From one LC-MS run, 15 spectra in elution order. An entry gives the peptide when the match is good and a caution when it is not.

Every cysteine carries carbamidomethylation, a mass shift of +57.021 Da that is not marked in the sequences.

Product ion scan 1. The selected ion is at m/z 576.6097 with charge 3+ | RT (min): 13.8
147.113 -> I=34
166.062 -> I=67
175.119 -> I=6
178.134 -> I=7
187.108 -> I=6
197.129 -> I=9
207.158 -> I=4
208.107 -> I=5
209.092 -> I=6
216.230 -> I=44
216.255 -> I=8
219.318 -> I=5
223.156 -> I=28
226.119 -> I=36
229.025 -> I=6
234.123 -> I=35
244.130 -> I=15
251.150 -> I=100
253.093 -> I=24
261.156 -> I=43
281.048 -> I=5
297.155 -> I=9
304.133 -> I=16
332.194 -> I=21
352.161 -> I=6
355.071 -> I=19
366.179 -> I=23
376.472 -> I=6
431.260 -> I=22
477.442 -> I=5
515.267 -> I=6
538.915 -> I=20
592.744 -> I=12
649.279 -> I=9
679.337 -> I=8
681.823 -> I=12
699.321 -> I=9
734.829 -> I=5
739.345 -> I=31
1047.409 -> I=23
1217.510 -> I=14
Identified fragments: 251.15 -> b2, 261.16 -> y2, 147.11 -> y1, 739.35 -> y13^2+, 223.16 -> a2, 253.09 -> int(HD), 366.18 -> b3, 431.26 -> y4, 332.19 -> y3, 538.92 -> y14^3+, 244.13 -> y2-NH3, 681.82 -> y12^2+, 649.28 -> b11^2+, 352.16 -> int(HDV)
Peptide: IHDVTGRDCQDVANK
Certainty: fairly confident
Modified residues: only the fixed ones | Calculated mass: 1726.8057 Da | Protein match: Fibrinogen gamma-B chain (FGG, P12799) | Observed mass: 1726.807 Da

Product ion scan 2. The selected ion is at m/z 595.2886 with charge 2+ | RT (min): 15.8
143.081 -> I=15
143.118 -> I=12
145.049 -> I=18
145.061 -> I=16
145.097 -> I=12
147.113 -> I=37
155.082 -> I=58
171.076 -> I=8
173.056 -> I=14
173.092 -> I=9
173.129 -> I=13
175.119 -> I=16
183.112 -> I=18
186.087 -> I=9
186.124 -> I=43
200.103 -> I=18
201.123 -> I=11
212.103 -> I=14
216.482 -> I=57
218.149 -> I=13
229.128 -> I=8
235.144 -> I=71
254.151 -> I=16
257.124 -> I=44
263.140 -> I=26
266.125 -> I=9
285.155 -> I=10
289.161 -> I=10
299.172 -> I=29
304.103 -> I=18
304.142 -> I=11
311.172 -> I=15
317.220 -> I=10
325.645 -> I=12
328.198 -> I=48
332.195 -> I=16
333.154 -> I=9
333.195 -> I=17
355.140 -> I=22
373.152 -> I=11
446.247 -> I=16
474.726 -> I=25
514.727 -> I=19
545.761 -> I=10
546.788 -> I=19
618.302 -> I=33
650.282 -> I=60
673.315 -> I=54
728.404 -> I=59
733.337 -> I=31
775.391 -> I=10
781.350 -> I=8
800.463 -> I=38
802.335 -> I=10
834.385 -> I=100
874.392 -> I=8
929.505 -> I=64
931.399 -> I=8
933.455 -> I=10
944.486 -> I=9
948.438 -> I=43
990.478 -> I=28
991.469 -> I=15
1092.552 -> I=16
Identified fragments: 834.39 -> y8, 257.12 -> b4, 147.11 -> y1, 618.30 -> y6, 733.34 -> y7, 299.17 -> int(AAGV), 990.48 -> y10, 200.10 -> b3, 218.15 -> y2, 201.12 -> y2-NH3, 933.46 -> y9, 317.22 -> y3, 229.13 -> a4
Peptide: GAAGVTDGDEVAK
Certainty: confident
Modified residues: none | Calculated mass: 1188.5622 Da | Protein match: Adenosine 5'-monophosphoramidase HINT2 (HINT2, Q8SQ21) | Observed mass: 1188.563 Da

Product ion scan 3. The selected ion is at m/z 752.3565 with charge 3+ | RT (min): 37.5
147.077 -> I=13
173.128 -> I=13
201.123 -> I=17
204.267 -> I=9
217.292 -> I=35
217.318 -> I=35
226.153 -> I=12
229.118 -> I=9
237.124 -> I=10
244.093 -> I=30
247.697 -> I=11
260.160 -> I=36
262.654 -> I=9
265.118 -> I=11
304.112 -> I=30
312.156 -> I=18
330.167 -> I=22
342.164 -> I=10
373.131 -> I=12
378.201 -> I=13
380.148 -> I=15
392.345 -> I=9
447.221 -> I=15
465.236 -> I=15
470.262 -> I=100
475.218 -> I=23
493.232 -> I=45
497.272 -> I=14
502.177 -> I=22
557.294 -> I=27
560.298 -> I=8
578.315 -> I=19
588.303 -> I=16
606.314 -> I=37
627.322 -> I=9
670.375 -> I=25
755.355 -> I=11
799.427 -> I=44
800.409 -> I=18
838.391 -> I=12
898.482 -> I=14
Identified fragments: 470.26 -> y4, 799.43 -> y7, 244.09 -> b2, 557.29 -> y5, 670.38 -> y6, 330.17 -> int(ETV), 502.18 -> b4, 312.16 -> int(ETV-H2O), 497.27 -> int(PKAEA), 898.48 -> y8, 373.13 -> b3
Peptide: DQEEPKAEAEETVELSPPEK
Certainty: fairly confident
Modified residues: none | Calculated mass: 2254.0489 Da | Protein match: A-kinase anchoring protein 12 (AKAP12, A0A3Q1MSB2) | Observed mass: 2254.048 Da

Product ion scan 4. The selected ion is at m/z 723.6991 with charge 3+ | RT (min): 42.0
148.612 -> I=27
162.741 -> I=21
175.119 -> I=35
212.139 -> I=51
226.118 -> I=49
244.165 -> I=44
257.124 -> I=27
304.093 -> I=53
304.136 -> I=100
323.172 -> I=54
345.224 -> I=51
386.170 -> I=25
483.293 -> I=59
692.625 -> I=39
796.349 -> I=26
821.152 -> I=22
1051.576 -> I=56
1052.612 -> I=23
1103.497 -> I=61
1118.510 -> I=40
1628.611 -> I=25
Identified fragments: 483.29 -> y5, 1051.58 -> y11, 323.17 -> int(PPQ), 244.17 -> y2, 1118.51 -> b11, 257.12 -> b3, 796.35 -> b8, 386.17 -> b4
Peptide: AGQEPSPEPPQPGTDVVPAAPK
Certainty: fairly confident
Modified residues: none | Calculated mass: 2168.0750 Da | Protein match: FLYWCH family member 2 (FLYWCH2, E1BBK3) | Observed mass: 2168.075 Da

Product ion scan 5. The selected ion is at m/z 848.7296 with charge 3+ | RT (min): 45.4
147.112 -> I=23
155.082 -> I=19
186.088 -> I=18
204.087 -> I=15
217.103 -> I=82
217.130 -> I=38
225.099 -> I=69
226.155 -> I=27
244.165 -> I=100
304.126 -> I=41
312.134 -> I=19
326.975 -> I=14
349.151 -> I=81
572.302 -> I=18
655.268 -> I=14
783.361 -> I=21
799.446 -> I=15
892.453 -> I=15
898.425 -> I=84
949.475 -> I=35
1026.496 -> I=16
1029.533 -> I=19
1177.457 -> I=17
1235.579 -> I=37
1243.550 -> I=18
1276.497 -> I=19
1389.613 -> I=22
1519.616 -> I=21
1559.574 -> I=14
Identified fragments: 244.17 -> y2, 898.43 -> y8, 225.10 -> b2, 226.16 -> y2-H2O, 147.11 -> y1, 1389.61 -> b12, 783.36 -> y7-H2O, 312.13 -> b3, 572.30 -> y5, 1177.46 -> b10, 1026.50 -> y18-H2O^2+, 655.27 -> int(PNDQAE)
Peptide: HSSYEDELSEVLEKPNDQAEPK
Certainty: fairly confident
Modified residues: none | Calculated mass: 2543.1664 Da | Observed mass: 2543.167 Da

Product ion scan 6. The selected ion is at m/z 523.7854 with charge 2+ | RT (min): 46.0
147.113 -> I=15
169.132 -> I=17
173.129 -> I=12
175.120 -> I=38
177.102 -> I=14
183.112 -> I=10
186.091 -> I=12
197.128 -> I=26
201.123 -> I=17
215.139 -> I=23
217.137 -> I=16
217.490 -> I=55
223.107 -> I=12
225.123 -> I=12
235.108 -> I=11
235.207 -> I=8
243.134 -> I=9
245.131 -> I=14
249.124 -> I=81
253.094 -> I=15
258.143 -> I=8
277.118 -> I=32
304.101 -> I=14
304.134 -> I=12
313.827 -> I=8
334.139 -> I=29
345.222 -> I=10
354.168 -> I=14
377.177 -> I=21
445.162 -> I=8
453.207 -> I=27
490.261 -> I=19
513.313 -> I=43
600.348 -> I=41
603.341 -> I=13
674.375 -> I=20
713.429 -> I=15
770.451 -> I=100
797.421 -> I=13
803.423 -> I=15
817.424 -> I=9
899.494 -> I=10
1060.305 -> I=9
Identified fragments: 770.45 -> y7, 249.12 -> a2, 513.31 -> y4, 600.35 -> y5, 175.12 -> y1, 277.12 -> b2, 334.14 -> b3, 201.12 -> int(LS), 713.43 -> y6, 173.13 -> int(LS-CO), 183.11 -> int(LS-H2O), 899.49 -> y8, 258.14 -> int(GLS)
Peptide: FEGLSPLQR
Certainty: confident
Modified residues: none | Calculated mass: 1045.5556 Da | Protein match: BolA-like protein 1 (BOLA1, Q3T138) | Observed mass: 1045.556 Da

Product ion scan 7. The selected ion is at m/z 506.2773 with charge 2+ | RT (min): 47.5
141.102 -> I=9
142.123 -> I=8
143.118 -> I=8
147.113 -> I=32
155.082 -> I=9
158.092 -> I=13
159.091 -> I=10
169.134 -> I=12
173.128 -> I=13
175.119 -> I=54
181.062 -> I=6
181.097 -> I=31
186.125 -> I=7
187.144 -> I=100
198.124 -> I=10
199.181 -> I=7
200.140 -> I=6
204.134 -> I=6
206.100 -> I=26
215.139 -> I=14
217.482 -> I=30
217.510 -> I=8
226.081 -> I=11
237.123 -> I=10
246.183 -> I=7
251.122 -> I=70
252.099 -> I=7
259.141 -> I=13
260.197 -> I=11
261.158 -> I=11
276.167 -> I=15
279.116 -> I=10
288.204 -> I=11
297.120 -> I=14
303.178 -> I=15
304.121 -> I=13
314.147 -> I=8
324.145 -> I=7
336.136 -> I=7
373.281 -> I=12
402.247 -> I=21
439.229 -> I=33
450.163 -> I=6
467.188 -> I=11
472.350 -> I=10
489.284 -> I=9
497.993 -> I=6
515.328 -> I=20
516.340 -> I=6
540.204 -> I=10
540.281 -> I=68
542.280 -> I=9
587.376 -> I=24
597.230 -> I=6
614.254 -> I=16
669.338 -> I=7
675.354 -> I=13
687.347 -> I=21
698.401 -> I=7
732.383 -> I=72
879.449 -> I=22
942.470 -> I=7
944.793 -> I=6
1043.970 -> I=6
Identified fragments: 147.11 -> y1, 587.38 -> y5, 297.12 -> b3, 373.28 -> y3, 260.20 -> y2, 226.08 -> b2, 472.35 -> y4, 540.20 -> b5, 698.40 -> y6-NH3
Peptide: (pyro)-QNAQDVLLK
Certainty: fairly confident
Modified residues: cyclisation to pyroglutamate on the N-terminus | Calculated mass: 1010.5397 Da | Protein match: Laminin subunit beta-1 (LAMB1, F1MNT4) | Observed mass: 1010.540 Da

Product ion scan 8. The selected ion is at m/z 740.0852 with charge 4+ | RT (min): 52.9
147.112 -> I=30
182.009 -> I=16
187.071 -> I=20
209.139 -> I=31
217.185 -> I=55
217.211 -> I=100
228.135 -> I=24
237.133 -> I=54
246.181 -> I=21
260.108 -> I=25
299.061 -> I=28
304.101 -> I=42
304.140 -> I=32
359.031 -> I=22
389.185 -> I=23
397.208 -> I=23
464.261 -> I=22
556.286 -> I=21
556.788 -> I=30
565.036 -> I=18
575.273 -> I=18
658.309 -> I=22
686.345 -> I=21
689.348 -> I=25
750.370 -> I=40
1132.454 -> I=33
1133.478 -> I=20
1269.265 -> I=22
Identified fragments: 750.37 -> b12^2+, 1132.45 -> y10, 147.11 -> y1, 397.21 -> y3, 556.29 -> b9^2+, 686.35 -> b11^2+
Peptide: RTREDGPWIPYQYYSGSCENTYSK
Certainty: fairly confident
Modified residues: only the fixed ones | Calculated mass: 2956.3086 Da | Protein match: Laminin subunit gamma-1 (LAMC1, F1MD77) | Observed mass: 2956.312 Da

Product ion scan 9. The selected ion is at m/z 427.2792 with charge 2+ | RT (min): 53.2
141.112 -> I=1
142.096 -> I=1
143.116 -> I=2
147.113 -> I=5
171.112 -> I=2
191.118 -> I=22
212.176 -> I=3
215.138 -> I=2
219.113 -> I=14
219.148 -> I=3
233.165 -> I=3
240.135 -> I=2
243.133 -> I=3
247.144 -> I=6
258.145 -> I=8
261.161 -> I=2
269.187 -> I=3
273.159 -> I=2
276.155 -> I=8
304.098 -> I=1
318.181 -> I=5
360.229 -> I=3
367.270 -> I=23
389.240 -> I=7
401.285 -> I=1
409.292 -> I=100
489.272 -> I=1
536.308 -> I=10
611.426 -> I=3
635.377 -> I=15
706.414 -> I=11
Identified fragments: 611.43 -> y5, 243.13 -> b2, 215.14 -> a2, 401.29 -> y3
Peptide: LEPIILR
Certainty: leaning
Observed mass: 852.544 Da
Probably mixed in: FAVFIEK (2+, m/z 427.24): 147.11 -> y1, 219.11 -> b2, 276.16 -> y2, 318.18 -> b3, 389.24 -> y3, 536.31 -> y4, 635.38 -> y5, 706.41 -> y6

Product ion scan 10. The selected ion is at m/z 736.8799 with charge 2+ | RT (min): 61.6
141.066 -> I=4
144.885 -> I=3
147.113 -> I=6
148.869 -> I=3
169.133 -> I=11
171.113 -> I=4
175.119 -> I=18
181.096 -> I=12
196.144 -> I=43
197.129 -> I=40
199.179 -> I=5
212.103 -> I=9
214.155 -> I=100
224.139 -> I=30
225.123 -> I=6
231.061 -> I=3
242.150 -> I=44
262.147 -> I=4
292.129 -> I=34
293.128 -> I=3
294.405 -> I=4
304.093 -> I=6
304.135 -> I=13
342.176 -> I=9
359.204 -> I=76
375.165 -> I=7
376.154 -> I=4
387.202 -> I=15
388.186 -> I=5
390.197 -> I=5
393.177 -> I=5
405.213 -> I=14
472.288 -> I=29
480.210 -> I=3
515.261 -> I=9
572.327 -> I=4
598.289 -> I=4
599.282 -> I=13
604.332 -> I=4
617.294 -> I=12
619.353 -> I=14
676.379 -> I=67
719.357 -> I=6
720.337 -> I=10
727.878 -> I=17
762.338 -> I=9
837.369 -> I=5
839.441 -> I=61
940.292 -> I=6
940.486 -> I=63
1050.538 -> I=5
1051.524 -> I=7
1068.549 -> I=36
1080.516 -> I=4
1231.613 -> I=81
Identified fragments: 214.16 -> a2, 1231.61 -> y10, 359.20 -> y3, 676.38 -> y6, 940.49 -> y8, 839.44 -> y7, 242.15 -> b2, 1068.55 -> y9, 292.13 -> int(YQ), 224.14 -> b2-H2O, 472.29 -> y4, 175.12 -> y1, 727.88 -> p-H2O^2+, 387.20 -> b3-H2O, 619.35 -> y5, 405.21 -> b3, 617.29 -> b5-NH3, 342.18 -> y3-NH3, 515.26 -> b4-H2O, 1051.52 -> y9-NH3, 375.17 -> int(YQT-H2O), 225.12 -> b2-NH3, 388.19 -> b3-NH3, 1050.54 -> y9-H2O, 837.37 -> b7-NH3, 393.18 -> int(YQT), 262.15 -> y2
Peptide: QIYQTYGFLPSR
Certainty: confident
Modified residues: none | Calculated mass: 1471.7460 Da | Protein match: Heat shock 70 kDa protein 13 (HSPA13, Q2TBX4) | Observed mass: 1471.745 Da

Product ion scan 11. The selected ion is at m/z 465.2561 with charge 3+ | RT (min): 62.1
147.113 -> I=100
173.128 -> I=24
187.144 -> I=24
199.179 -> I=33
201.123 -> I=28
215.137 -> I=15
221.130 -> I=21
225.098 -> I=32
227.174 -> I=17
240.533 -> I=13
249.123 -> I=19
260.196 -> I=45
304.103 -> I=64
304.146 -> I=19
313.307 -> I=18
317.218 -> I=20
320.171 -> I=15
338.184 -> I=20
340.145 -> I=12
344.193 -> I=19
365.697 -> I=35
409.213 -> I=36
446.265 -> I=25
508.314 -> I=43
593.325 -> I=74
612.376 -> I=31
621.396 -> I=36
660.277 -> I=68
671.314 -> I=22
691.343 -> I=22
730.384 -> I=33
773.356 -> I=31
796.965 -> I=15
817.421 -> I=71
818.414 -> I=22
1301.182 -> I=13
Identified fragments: 147.11 -> y1, 660.28 -> b5, 260.20 -> y2, 508.31 -> y4, 621.40 -> y5, 773.36 -> b6
Peptide: MNREEILTFIK
Certainty: confident
Modified residues: none | Calculated mass: 1392.7435 Da | Protein match: Geranylgeranyl transferase type-2 subunit beta (RABGGTB, Q5E9B3) | Observed mass: 1392.746 Da

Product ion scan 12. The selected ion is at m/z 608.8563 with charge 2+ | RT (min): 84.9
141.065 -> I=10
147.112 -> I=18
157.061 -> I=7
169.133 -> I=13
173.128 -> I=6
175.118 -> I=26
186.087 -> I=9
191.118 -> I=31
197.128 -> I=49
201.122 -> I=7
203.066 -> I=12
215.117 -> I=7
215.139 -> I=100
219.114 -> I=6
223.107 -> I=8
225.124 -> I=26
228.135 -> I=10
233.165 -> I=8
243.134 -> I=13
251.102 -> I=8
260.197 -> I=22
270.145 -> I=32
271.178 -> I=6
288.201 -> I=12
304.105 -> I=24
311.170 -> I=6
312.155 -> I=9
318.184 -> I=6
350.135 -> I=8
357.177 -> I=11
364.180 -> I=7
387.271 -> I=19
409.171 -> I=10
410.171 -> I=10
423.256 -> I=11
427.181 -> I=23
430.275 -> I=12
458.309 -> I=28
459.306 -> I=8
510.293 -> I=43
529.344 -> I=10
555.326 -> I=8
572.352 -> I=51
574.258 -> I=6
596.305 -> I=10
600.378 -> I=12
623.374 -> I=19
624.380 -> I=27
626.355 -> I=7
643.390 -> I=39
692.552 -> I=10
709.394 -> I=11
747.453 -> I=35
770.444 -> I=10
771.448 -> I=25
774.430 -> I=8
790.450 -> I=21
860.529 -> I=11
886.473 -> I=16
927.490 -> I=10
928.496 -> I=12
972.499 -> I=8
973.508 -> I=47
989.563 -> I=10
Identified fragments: 747.45 -> y7, 175.12 -> y1, 600.38 -> y6, 430.28 -> y4, 357.18 -> b4, 860.53 -> y8, 529.34 -> y5, 989.56 -> y9, 228.14 -> b3, 215.12 -> y2-NH3
Peptide: AGVEIFAVVVGR
Certainty: fairly confident
Modified residues: none | Calculated mass: 1215.6976 Da | Protein match: Collagen alpha-1(VI) chain (COL6A1, E1BI98) | Observed mass: 1215.698 Da
Probably mixed in: ELSDFISYLK (2+, m/z 607.82): 147.11 -> y1, 243.13 -> b2, 260.20 -> y2, 423.26 -> y3, 510.29 -> y4, 623.37 -> y5, 770.44 -> y6, 972.50 -> y8

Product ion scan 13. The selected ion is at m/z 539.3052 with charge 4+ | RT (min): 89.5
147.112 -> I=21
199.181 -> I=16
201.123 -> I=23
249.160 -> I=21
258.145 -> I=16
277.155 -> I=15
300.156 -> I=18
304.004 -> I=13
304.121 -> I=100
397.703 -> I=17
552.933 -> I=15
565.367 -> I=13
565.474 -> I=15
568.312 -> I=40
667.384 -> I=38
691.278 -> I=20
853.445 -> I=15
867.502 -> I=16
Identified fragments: 568.31 -> b4, 667.38 -> b5, 147.11 -> y1, 300.16 -> int(ADI), 867.50 -> y7, 258.15 -> y2-H2O, 853.45 -> b7
Peptide: KYIYVADILAHEIHVLEK
Certainty: fairly confident
Modified residues: none | Calculated mass: 2153.1885 Da | Protein match: Serum paraoxonase/arylesterase 2 (PON2, Q58DS7) | Observed mass: 2153.192 Da

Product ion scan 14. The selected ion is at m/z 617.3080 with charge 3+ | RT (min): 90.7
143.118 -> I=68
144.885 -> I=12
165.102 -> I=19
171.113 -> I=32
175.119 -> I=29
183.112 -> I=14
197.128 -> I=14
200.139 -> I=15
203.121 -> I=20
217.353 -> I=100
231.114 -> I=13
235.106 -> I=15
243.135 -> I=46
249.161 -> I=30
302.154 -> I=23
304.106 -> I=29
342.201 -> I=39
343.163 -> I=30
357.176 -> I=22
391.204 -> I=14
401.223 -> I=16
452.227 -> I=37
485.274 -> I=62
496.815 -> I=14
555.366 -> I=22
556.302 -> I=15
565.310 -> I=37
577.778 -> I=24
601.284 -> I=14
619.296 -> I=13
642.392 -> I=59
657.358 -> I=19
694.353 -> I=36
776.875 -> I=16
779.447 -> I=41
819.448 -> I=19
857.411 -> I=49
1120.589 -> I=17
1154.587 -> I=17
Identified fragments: 857.41 -> y6, 452.23 -> y3, 565.31 -> y4, 694.35 -> y5, 249.16 -> a2, 343.16 -> int(NLD), 175.12 -> y1, 391.20 -> b3
Peptide: LYNLDVFQYELYNR
Certainty: confident
Modified residues: none | Calculated mass: 1848.9046 Da | Protein match: Neutral alpha-glucosidase AB (GANAB, F1N6Y1) | Observed mass: 1848.902 Da

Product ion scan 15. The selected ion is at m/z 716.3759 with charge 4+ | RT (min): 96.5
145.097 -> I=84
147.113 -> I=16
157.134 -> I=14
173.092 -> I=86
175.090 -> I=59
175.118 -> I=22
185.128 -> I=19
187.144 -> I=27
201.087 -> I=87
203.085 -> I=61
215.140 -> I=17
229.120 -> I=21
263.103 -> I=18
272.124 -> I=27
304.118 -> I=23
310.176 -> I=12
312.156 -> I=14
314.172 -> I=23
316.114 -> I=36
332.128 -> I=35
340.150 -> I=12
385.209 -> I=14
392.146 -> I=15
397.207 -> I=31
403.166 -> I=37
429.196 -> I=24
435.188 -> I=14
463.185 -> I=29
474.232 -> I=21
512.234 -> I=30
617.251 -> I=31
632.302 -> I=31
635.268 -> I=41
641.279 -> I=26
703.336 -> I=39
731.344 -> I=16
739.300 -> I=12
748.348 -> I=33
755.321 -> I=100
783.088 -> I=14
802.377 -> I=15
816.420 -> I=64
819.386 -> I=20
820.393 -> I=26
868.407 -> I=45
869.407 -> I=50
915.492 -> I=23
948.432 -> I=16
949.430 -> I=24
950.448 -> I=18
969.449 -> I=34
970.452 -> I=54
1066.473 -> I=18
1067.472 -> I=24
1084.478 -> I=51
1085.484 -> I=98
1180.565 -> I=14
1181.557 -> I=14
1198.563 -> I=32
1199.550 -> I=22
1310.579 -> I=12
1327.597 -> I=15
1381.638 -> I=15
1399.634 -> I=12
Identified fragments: 816.42 -> y8, 203.09 -> b2, 175.09 -> a2, 703.34 -> y7, 403.17 -> b4, 332.13 -> b3, 632.30 -> y6, 272.12 -> int(AEA), 429.20 -> int(VEAE), 915.49 -> y9, 314.17 -> int(EAI), 175.12 -> y1, 474.23 -> y4, 385.21 -> int(AEAI), 783.09 -> y23^3+
Peptide: MAEAIAQGLIQAGKVEAEHVLASAPSDR
Certainty: fairly confident
Modified residues: none | Calculated mass: 2861.4705 Da | Protein match: Pyrroline-5-carboxylate reductase 3 (PYCR3, Q58D08) | Observed mass: 2861.474 Da

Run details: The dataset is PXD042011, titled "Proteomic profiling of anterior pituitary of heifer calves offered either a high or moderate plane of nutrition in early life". Derived from Bos taurus. Conditions of this sample: material: anterior pituitary; time: 21 weeks of age. The peptides result from digestion with trypsin. The mass spectrometer used was Q Exactive HF, with HCD as the fragmentation method.